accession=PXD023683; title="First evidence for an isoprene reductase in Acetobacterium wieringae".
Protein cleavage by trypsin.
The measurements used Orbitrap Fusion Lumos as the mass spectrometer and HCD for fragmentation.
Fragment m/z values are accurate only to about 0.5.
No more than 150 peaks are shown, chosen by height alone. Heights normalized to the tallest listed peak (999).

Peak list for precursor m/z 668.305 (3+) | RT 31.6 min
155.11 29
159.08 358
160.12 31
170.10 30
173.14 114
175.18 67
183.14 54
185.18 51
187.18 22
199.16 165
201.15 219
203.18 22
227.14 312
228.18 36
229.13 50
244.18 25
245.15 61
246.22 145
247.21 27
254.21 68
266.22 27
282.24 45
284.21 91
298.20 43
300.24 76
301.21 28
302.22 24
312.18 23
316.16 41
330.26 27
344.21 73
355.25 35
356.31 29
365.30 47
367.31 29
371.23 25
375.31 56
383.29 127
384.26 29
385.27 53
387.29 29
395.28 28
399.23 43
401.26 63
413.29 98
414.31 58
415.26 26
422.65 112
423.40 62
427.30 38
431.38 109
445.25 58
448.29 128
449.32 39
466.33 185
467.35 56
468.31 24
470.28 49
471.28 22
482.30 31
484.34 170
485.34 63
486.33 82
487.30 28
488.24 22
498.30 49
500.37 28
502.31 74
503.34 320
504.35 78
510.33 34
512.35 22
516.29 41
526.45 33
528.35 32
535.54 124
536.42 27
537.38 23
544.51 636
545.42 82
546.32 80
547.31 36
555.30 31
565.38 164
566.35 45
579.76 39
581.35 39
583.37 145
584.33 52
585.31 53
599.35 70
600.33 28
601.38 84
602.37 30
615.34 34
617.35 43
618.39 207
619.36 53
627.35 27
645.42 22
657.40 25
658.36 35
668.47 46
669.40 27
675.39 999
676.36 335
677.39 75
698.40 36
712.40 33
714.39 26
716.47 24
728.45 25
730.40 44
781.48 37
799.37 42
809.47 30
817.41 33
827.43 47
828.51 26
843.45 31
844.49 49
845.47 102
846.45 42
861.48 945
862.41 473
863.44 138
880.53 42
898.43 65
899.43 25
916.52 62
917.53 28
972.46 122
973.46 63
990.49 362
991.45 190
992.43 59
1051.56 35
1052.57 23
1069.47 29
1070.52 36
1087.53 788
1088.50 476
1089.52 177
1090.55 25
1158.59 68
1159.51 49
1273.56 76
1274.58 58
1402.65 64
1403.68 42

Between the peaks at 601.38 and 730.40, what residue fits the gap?
That is a gap of 129.02, so it matches glutamate (E) (residue mass 129.04).

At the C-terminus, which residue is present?
Arginine, symbol R.

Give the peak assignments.
175.18  y1+
246.22  y2+
375.31  y3+
503.34  y4+
618.39  y5+
675.39  y6+
861.48  y7+
431.38  y7++
990.49  y8+
1087.53  y9+
544.51  y9++
1158.59  y10+
1273.56  y11+
1402.65  y12+
201.15  b2+
300.24  b3+
401.26  b4+
502.31  b5+
601.38  b6+
730.40  b7+
845.47  b8+
916.52  b9+
486.33  y4-NH3+
657.40  y6-H2O+
972.46  y8-H2O+
535.54  y9-H2O++
183.14  b2-H2O+
282.24  b3-H2O+
383.29  b4-H2O+
484.34  b5-H2O+
583.37  b6-H2O+
712.40  b7-H2O+
827.43  b8-H2O+
173.14  a2+
159.08  imm. W
384.26  b4-H2O+ isotope
487.30  y4-NH3+ isotope
504.35  y4+ isotope
584.33  b6-H2O+ isotope
602.37  b6+ isotope
619.36  y5+ isotope
676.36  y6+ isotope
828.51  b8-H2O+ isotope
846.45  b8+ isotope
862.41  y7+ isotope
917.53  b9+ isotope
991.45  y8+ isotope
1088.50  y9+ isotope
1159.51  y10+ isotope
1274.58  y11+ isotope
1403.68  y12+ isotope

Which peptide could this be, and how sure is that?
EAVTTVEDAPEWGDQEAR
Estimated probability: 99%

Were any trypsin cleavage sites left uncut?
Missed cleavages: none.

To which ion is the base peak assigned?
m/z 675.39: y6+, the last 6 residues (GDQEAR), charge 1+.

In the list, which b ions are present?
b2, b3, b4, b5, b6, b7, b8 and b9.